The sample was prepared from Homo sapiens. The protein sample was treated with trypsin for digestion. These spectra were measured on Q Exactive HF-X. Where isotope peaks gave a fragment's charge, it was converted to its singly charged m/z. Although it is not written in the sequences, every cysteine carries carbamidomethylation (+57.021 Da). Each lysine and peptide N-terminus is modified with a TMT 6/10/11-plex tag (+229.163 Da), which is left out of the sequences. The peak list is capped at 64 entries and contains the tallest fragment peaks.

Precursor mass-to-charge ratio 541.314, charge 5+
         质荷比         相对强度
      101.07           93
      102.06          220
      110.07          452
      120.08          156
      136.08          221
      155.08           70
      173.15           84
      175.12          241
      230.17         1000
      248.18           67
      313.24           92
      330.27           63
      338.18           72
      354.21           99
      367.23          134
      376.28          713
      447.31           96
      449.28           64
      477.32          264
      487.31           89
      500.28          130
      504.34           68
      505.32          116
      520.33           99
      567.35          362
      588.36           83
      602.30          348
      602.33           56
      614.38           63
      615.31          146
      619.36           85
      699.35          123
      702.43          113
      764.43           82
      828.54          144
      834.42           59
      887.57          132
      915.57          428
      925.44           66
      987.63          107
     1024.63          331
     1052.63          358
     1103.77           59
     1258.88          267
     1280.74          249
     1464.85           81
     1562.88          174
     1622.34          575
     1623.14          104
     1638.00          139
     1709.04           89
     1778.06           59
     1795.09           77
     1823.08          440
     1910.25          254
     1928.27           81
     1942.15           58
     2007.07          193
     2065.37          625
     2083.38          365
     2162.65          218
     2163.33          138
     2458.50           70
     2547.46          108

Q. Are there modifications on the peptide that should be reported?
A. No modifications to list.

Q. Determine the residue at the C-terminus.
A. That is lysine (K).

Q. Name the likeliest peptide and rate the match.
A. GSPKSHIDKANFNNEK
P(correct): 0.99

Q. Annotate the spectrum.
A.
- immonium E, 102.06
- immonium H, 110.07
- immonium F, 120.08
- intact tag, 230.17
- SHI internal, 338.18
- y1, 376.28
- b5-H2O^2+, 449.28
- y2-H2O, 487.31
- y2, 505.32
- y3-NH3, 602.33
- y3, 619.36
- b4, 828.54
- a5, 887.57
- b5, 915.57
- a6, 1024.63
- b6, 1052.63
- b8, 1280.74
- b9, 1638.00
- b10, 1709.04
- a11, 1795.09
- b11, 1823.08